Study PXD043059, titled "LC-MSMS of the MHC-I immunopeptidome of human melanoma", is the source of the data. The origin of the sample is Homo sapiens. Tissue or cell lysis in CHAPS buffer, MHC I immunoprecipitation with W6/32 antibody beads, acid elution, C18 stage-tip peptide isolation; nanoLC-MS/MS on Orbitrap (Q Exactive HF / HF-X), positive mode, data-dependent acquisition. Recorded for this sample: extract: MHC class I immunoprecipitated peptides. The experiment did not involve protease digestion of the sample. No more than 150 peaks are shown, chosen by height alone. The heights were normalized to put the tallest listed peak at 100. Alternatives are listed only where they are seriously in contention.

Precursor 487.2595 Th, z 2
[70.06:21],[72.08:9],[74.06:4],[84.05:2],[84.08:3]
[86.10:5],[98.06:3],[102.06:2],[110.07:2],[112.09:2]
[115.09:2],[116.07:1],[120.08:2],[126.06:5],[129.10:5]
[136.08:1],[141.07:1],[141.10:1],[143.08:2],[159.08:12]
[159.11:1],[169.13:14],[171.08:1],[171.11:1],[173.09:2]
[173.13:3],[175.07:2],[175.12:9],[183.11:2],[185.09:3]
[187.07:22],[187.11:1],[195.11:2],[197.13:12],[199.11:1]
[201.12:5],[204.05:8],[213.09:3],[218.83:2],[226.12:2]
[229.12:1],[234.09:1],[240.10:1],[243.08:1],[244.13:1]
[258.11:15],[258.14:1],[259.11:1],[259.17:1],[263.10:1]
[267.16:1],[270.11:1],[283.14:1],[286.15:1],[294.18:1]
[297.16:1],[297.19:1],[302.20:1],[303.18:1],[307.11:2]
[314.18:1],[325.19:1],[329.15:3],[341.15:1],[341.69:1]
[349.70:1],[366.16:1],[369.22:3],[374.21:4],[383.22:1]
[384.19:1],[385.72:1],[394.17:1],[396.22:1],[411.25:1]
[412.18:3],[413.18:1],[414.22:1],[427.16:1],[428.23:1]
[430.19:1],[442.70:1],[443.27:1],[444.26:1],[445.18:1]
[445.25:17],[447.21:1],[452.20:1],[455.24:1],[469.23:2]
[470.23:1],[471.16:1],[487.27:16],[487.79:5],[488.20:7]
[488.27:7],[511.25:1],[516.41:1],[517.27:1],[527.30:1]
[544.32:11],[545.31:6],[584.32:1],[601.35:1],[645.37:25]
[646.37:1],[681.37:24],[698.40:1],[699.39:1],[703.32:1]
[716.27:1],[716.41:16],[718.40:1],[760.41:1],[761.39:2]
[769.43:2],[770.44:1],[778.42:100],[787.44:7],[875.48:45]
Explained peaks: {"175.12": "y1", "303.18": "y2", "374.21": "y3", "445.25": "y4", "544.32": "y5", "645.37": "y6", "716.41": "y7", "787.44": "y8", "187.07": "b2", "258.11": "b3", "329.15": "b4", "430.19": "b5", "286.15": "y2-NH3", "428.23": "y4-NH3", "527.30": "y5-NH3", "314.18": "y6-H2O(2+)", "698.40": "y7-H2O", "349.70": "y7-H2O(2+)", "769.43": "y8-H2O", "240.10": "b3-H2O", "412.18": "b5-H2O", "511.25": "b6-H2O", "159.08": "a2", "226.12": "int(AAT-H2O)", "244.13": "int(AAT)", "72.08": "V immonium", "74.06": "T immonium", "84.05": "Q-NH3 immonium", "112.09": "R-NH3 immonium", "259.11": "b3 M+1", "413.18": "b5-H2O M+1", "646.37": "y6 M+1", "770.44": "y8-H2O M+1"}
ID: DAAATVAAQR
Chance of being right: 99%
Could also be: none
PTMs: none; Chemical formula: C39H68N14O15; Theoretical neutral mass: 972.4989 Da; Precursor error: +5.7 ppm; Intensity explained: 32%; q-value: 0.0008; Source protein: Angiomotin (AMOT, Q4VCS5); Protein positions: 697-706; Species: Homo sapiens; Neutral mass: 972.504 Da